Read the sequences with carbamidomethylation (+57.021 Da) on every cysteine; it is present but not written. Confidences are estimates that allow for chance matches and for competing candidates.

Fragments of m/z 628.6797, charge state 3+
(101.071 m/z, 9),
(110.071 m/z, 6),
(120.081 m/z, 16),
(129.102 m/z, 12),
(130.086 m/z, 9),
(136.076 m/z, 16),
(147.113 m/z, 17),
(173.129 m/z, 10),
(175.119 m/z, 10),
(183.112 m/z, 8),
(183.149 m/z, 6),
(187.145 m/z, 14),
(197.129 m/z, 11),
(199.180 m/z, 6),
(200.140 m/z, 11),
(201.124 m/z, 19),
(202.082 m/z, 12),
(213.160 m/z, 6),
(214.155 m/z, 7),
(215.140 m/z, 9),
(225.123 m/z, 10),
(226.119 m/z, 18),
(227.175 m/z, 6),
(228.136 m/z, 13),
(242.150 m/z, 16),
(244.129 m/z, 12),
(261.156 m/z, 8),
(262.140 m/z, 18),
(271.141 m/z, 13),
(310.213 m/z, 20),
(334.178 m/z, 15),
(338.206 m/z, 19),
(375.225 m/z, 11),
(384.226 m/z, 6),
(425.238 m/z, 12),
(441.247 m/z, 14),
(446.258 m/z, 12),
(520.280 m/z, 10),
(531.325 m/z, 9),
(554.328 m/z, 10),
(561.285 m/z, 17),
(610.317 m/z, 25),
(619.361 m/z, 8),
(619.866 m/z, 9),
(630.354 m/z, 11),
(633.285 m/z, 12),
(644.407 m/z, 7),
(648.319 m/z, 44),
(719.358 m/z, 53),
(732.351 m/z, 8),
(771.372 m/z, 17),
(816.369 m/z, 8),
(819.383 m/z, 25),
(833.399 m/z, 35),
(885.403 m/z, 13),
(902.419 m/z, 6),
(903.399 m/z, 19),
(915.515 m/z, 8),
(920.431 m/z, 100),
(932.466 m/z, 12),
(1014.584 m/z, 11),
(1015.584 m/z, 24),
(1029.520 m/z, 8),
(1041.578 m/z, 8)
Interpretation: INNVIPTTVLSVDEQNK
Match confidence: highly likely
Elemental formula: C81H138N22O29; Cleavages seen: 9 of 16; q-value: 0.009
Marked peaks:
147.113: y1 +K
261.156: y2 +N
633.285: y5 +DEQ
732.351: y6 +V
819.383: y7 +S
932.466: y8 +L
228.136: b2 +IN
441.247: b4 +NV
554.328: b5 +I
129.102: y1-H2O
130.086: y1-NH3
244.129: y2-NH3
200.140: a2
101.071: imm(Q)

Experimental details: The protein sample was treated with trypsin for digestion. Spectra were acquired by HCD fragmentation.